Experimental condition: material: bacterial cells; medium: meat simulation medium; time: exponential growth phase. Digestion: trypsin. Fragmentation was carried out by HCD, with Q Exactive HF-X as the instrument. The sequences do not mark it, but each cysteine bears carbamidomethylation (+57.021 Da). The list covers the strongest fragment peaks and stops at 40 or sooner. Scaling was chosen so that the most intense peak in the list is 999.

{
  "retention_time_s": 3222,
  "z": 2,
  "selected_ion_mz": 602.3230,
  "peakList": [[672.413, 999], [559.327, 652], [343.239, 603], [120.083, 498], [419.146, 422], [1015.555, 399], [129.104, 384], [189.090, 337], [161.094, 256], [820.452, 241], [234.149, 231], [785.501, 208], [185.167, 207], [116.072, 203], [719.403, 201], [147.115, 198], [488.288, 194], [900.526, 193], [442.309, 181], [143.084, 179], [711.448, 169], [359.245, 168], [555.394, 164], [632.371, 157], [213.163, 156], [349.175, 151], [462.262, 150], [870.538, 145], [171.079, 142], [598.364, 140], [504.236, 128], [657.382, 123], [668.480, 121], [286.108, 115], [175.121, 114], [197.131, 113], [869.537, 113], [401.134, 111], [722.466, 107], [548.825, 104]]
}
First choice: STDDILAEALR, probability 99%
Molecular formula: C50H86N14O20 | Monoisotopic mass: 1202.6143 Da | Precursor mass error: +14.2 ppm | Share of listed intensity explained: 45% | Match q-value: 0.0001 | Order not fixed by the main ion series: S1-T2, A9-L10
What each peak is:
161.09,a2
171.08,b2-H2O
175.12,y1
189.09,b2
286.11,b3-H2O
359.25,y3
401.13,b4-H2O
419.15,b4
488.29,y4
559.33,y5
672.41,y6
785.50,y7
900.53,y8
1015.56,y9
Probable co-eluting peptide: VLKPNGLFITSGIIDSK (3+), giving y1 147.12, b2 213.16, y2 234.15, y3 349.18, y4 462.26, y6 632.37, y7 719.40, b7 722.47, y8 820.45, b8 869.54